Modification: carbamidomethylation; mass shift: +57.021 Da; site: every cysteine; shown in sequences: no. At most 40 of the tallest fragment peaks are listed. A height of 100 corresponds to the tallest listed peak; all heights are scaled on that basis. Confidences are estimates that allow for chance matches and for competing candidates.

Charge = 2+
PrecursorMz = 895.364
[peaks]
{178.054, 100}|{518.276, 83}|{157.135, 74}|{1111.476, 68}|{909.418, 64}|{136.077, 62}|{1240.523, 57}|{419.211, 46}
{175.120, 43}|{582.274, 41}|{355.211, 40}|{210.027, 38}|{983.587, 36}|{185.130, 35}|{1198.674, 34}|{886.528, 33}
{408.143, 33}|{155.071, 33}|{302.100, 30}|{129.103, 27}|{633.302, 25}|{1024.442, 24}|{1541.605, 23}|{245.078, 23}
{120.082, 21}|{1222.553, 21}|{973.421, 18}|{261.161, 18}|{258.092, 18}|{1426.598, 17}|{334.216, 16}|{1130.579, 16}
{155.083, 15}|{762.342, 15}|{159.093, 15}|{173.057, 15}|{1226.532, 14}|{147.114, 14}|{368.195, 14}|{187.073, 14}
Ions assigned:
| m/z | ion |
|---|---|
| 120.082 | immonium F |
| 136.077 | immonium Y |
| 157.135 | a2 |
| 175.120 | y1 |
| 185.130 | b2 |
| 302.100 | internal-DGE |
| 355.211 | y3-CH4SO |
| 408.143 | internal-EDY |
| 419.211 | y3 |
| 518.276 | y4-CH4SO |
| 582.274 | y4 |
| 633.302 | y5-CH4SO |
| 762.342 | y6-CH4SO |
| 909.418 | y7-CH4SO |
| 973.421 | y7 |
| 1024.442 | y8-CH4SO |
| 1111.476 | y9-CH4SO |
| 1240.523 | y10-CH4SO |
| 1541.605 | y13-CH4SO |
ID: ALDGEESDFEDYPM(ox)R 90%
Molecular formula: C75H108N18O31S
Share of listed intensity explained: 60%
Protein: Spindle and kinetochore-associated protein 3 (SKA3, Q8IX90)
Position in protein: 28-42
Measured neutral mass: 1788.713 Da
Order not fixed by the main ion series: A1-L2, D3-D8, F9-D11, P13-M14

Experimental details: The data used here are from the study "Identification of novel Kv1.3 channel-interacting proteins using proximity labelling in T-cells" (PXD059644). Organism of origin: Homo sapiens. Experimental condition: strain: Jurkat clone E6-1; material: cells; medium: RPMI-1640 with 10% FBS. Cleaved with trypsin. Run on Q Exactive. Fragments with a clear isotope pattern were recalculated as singly charged ions.